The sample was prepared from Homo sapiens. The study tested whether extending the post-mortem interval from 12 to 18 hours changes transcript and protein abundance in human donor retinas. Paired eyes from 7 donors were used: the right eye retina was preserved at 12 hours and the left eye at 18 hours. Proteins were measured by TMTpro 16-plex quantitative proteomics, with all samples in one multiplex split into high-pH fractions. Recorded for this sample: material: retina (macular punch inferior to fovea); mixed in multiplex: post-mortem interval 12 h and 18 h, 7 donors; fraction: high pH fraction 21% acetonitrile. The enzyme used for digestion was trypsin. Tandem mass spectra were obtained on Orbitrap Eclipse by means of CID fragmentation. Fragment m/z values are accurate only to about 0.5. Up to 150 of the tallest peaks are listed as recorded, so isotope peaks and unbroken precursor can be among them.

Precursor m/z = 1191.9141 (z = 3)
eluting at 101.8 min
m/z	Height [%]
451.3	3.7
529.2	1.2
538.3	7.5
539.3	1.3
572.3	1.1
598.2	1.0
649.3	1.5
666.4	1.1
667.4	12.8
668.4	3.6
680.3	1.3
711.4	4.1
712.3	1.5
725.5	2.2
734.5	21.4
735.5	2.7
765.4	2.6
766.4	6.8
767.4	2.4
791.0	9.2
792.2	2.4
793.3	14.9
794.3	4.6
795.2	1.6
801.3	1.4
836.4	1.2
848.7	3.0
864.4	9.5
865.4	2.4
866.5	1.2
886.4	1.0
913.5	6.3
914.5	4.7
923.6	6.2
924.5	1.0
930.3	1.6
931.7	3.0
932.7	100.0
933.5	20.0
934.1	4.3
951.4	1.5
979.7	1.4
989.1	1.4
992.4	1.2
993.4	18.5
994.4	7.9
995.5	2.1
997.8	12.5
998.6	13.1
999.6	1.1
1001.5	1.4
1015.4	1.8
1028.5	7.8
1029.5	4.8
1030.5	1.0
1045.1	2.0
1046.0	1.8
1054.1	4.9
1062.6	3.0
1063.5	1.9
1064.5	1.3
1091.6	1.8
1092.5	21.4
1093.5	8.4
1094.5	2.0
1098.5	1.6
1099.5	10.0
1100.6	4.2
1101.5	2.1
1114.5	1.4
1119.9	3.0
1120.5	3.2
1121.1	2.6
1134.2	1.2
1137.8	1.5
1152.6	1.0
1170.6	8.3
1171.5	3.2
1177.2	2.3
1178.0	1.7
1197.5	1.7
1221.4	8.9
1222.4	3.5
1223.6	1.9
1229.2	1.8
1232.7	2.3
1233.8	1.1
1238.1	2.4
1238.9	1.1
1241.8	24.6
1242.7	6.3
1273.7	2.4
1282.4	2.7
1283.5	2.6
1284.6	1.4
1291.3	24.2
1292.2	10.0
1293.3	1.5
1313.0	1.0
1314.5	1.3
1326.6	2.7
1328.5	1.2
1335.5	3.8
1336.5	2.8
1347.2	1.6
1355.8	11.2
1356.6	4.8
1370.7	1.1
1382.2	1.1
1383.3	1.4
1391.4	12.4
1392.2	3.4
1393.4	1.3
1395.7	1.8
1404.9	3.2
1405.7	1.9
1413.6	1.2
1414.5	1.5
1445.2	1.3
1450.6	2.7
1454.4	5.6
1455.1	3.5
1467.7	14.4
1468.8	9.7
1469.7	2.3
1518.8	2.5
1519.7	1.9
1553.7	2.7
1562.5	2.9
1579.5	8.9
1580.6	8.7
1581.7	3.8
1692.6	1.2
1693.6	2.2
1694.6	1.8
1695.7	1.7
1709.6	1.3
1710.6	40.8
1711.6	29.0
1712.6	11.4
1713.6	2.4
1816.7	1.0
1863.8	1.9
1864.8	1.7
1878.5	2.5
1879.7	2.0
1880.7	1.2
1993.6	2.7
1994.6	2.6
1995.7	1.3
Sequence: (+304.21)-SHC(+47.98)IAEVENDEMPADLPSLAADFVESK(+304.21) 0.85
Modified residues: a TMTpro tag on the N-terminus, trioxidation on C3 and a TMTpro tag on K27 | Formula: C140[13C]14H243N33[15N]4O55S2 | Calculated monoisotopic mass: 3572.7148 Da | Error: +1.6 ppm | Bonds covered: 19 of 26 | Protein: Albumin (ALB, P02768) | Residues: 311-337 | Species: Homo sapiens | Measured neutral mass: 3572.720 Da | Residues whose order the peaks leave open: S1-I4, P13-D15, P17-L19
Fragment matches: y1 451.3 | y2 538.3 | y2+i 539.3 | y3 667.4 | y11^2 734.5 | y4 766.4 | y4+i 767.4 | y12^2 791.0 | b4 793.3 | b4+i 794.3 | b5 864.4 | b5+i 865.4 | y5 913.5 | y5+i 914.5 | y15^2 932.7 | b6 993.4 | b6+i 994.4 | b15^2 or y16^2 997.8 | y6 1028.5 | y6+i 1029.5 | y17^2 1062.6 | b7 1092.5 | b7+i 1093.5 | y7 1099.5 | y7+i 1100.6 | y8 1170.6 | y8+i 1171.5 | y19^2 1177.2 | b8 1221.4 | b8+i 1222.4 | b20^2 1238.1 | y20^2 1241.8 | b21^2 1273.7 | y21^2 1291.3 | b9 1335.5 | b9+i 1336.5 | y22^2 1355.8 | y23^2 1391.4 | b10 1450.6 | y11 1467.7 | y11+i 1468.8 | b25^2 1518.8 | b11 1579.5 | b11+i 1580.6 | b12-17 1693.6 | b12-17+i 1694.6 | b12 1710.6 | b12+i 1711.6